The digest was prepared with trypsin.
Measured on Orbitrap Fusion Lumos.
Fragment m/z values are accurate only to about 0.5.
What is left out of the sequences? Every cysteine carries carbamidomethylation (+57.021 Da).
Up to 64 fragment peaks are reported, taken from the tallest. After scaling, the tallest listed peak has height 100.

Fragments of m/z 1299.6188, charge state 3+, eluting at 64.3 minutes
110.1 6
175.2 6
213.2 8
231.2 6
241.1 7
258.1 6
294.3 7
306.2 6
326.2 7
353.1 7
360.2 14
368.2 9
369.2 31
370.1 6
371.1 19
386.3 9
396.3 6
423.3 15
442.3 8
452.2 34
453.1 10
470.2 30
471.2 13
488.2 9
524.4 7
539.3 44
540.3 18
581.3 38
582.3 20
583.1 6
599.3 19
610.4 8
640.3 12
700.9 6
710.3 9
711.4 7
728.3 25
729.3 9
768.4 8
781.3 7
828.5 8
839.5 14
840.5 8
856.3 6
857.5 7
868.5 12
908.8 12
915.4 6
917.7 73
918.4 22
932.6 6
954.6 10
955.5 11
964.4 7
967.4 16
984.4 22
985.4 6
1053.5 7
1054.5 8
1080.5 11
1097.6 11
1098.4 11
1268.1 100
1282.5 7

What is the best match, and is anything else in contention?
[Gln->pyro-Glu]-QEQTEEQQIVEEQRPVEPPVETAADVDAQTPAHSK - 0.99

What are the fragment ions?
y18 2+ 917.7
y5 539.3
b5-H2O 581.3
b4-H2O 452.2
b3 369.2
b4 470.2
b6 728.3
b8 984.4
b15 2+ 918.4
b5 599.3
y3 371.1
y5 isotope 540.3
b8-NH3 967.4
y8 839.5
b4 isotope 471.2
y6 640.3
b9-NH3 or y21 2+ 1080.5
b9 1097.6
y9 954.6
b6-H2O 710.3
b6 isotope 729.3
a2 213.2
y8 isotope 840.5
y7 768.4
y4 442.3
y3-H2O 353.1
b2 241.1
y10 1053.5
b8 isotope 985.4
b7 856.3
Imm-H 110.1
b3 isotope 370.1

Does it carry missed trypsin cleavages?
No site was missed.

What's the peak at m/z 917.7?
m/z 917.7 represents y18 2+, namely the last 18 residues (PPVETAADVDAQTPAHSK), charge 2+.

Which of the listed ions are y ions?
y3, y4, y5, y6, y7, y8, y9, y10 and y18.

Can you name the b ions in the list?
b2, b3, b4, b5, b6, b7, b8, b9 and b15.